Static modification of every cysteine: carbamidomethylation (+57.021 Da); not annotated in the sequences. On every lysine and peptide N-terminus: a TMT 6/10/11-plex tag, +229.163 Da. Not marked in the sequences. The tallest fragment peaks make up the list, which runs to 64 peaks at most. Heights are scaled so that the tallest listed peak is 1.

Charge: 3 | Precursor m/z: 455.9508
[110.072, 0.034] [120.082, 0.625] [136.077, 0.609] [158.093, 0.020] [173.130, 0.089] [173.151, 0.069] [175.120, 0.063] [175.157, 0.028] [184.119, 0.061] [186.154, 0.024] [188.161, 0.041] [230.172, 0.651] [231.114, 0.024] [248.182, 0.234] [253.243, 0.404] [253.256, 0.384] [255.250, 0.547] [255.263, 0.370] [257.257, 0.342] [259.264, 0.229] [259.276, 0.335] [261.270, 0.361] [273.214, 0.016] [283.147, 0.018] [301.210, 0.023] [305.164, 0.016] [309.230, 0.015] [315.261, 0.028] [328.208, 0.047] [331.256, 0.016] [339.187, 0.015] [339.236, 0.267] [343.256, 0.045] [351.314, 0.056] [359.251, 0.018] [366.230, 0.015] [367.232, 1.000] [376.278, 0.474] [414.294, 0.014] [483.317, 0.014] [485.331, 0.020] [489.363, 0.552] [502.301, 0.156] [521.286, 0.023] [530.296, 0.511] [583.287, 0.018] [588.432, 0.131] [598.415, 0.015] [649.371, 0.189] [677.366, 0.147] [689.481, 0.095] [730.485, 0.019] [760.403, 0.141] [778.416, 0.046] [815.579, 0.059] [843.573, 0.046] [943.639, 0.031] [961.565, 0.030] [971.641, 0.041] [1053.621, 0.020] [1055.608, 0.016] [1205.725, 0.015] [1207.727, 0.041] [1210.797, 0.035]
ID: HYFTVLK
Est. probability: 98%
Lower-ranked matches: n/a
Molecular formula: C61[13C]8H106N12[15N]2O14
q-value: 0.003
Measured neutral mass: 1364.831 Da
Order not fixed by the main ion series: none
Peak annotations:
367.23: b1
230.17: cleaved tag
120.08: immonium F
136.08: immonium Y
489.36: y2
530.30: b2
376.28: y1
339.24: a1
649.37: a3
502.30: a2
677.37: b3
760.40: b4-H2O
588.43: y3
689.48: y4
184.12: b1 2+
778.42: b4
110.07: immonium H
359.25: y1-NH3
339.19: b3 2+

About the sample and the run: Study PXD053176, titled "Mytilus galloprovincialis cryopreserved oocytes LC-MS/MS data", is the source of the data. The specimen is from Mytilus galloprovincialis. The sample: material: oocytes; multiplexed conditions: seawater control, DMSO 1.5 M, ethylene glycol 1.5 M, each cryoprotectant with flash freezing or monitored slow freezing; fraction: 8. Digest: trypsin. The instrument was LTQ Orbitrap Elite.